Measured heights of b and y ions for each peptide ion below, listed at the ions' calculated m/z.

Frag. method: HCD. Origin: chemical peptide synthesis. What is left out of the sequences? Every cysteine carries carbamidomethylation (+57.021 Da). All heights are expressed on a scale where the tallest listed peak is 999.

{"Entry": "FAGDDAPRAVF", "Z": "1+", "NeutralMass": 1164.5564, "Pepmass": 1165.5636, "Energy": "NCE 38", "peakList": {"166.086": [12, "y1"], "219.113": [125, "b2"], "276.134": [30, "b3"], "391.161": [89, "b4"], "492.293": [57, "y4"], "506.188": [86, "b5"], "577.225": [68, "b6"], "589.346": [278, "y5"], "660.383": [999, "y6"], "775.410": [281, "y7"], "830.379": [106, "b8"], "901.416": [29, "b9"], "1000.485": [26, "b10"], "1018.495": [230, "y10"]}}

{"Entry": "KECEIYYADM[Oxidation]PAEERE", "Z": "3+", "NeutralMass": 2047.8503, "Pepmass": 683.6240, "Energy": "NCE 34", "peakList": {"148.060": [46, "y1"], "258.145": [28, "b2"], "304.162": [84, "y2"], "365.672": [232, "y6^2"], "412.186": [11, "b6^2"], "418.175": [18, "b3"], "433.204": [165, "y3"], "439.190": [39, "y7^2"], "493.718": [10, "b7^2"], "547.218": [60, "b4"], "562.247": [152, "y4"], "586.750": [9, "b9^2"], "633.284": [198, "y5"], "660.302": [203, "b5"], "730.337": [999, "y6"], "823.365": [303, "b6"], "873.355": [10, "b14^2"], "877.372": [47, "y7"], "986.429": [75, "b7"], "992.399": [43, "y8"], "1057.466": [28, "b8"], "1063.436": [21, "y9"], "1172.493": [83, "b9"]}}

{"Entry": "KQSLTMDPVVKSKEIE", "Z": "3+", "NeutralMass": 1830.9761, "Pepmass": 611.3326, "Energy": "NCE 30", "peakList": {"148.060": [490, "y1"], "257.161": [64, "b2"], "261.145": [175, "y2"], "344.193": [24, "b3"], "390.187": [33, "y3"], "402.700": [74, "b7^2"], "416.742": [113, "y7^2"], "451.226": [144, "b8^2"], "457.277": [73, "b4"], "514.803": [999, "y9^2"], "518.282": [44, "y4"], "558.325": [85, "b5"], "572.316": [70, "y10^2"], "605.314": [310, "y5"], "637.837": [26, "y11^2"], "688.361": [119, "y12^2"], "689.365": [103, "b6"], "733.409": [262, "y6"], "744.903": [48, "y13^2"], "788.419": [198, "y14^2"], "804.392": [687, "b7"], "832.477": [296, "y7"], "842.969": [121, "b15^2"], "852.448": [81, "y15^2"], "901.445": [33, "b8"], "931.546": [45, "y8"], "1000.513": [80, "b9"], "1028.599": [131, "y9"], "1099.582": [42, "b10"]}}